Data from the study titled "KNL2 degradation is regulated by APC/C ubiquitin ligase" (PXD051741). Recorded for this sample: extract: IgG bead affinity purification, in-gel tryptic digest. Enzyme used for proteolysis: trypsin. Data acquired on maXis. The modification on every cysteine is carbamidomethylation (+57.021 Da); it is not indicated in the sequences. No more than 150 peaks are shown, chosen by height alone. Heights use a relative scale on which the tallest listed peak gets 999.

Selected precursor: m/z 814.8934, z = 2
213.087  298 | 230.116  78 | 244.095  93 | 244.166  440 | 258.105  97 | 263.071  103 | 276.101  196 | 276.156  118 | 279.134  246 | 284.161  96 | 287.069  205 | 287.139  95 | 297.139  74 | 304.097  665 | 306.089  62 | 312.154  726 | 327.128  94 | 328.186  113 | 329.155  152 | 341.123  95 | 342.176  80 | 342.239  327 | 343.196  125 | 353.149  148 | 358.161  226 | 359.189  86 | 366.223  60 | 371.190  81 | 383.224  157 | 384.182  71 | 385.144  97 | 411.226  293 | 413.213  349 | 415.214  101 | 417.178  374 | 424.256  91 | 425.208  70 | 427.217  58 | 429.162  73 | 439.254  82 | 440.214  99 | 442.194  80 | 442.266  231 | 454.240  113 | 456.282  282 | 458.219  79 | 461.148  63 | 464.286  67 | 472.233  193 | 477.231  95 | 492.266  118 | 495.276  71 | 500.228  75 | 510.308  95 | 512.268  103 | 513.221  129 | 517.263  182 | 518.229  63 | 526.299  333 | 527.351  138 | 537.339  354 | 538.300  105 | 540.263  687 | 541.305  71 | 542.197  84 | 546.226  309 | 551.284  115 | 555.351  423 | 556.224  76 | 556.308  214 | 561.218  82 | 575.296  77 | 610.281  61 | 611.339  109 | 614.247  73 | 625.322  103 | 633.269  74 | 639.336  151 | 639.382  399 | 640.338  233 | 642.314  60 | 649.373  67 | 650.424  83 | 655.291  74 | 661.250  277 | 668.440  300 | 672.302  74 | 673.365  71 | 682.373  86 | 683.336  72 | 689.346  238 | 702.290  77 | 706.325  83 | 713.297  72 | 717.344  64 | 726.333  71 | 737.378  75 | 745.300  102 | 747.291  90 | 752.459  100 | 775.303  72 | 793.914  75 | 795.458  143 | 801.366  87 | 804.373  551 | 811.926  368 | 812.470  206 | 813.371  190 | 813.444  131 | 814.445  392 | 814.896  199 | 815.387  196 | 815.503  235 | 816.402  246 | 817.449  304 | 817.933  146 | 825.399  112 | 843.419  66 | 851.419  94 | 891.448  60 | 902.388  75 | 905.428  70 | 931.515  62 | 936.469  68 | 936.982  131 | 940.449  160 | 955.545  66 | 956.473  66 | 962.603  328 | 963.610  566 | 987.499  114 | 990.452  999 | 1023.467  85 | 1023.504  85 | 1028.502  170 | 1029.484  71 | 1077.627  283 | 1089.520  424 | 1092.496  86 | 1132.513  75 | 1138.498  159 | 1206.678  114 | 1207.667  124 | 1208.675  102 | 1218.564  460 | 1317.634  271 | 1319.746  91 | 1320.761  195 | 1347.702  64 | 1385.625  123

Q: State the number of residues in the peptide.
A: 15 residues long.

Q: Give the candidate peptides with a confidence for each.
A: PDVVEVWDATSADPK 0.99

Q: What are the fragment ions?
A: 213.087: b2 | 244.166: y2 | 284.161: a3 | 312.154: b3 | 328.186: internal VVE | 359.189: y3 | 411.226: b4 | 500.228: y5-NH3 | 512.268: a5 | 517.263: y5 | 540.263: b5 | 611.339: a6 | 639.336: b6 | 689.346: y7 | 804.373: y8 | 814.896: precursor(2+) | 940.449: b8 | 990.452: y9 | 1089.520: y10 | 1218.564: y11 | 1317.634: y12 | 1385.625: b13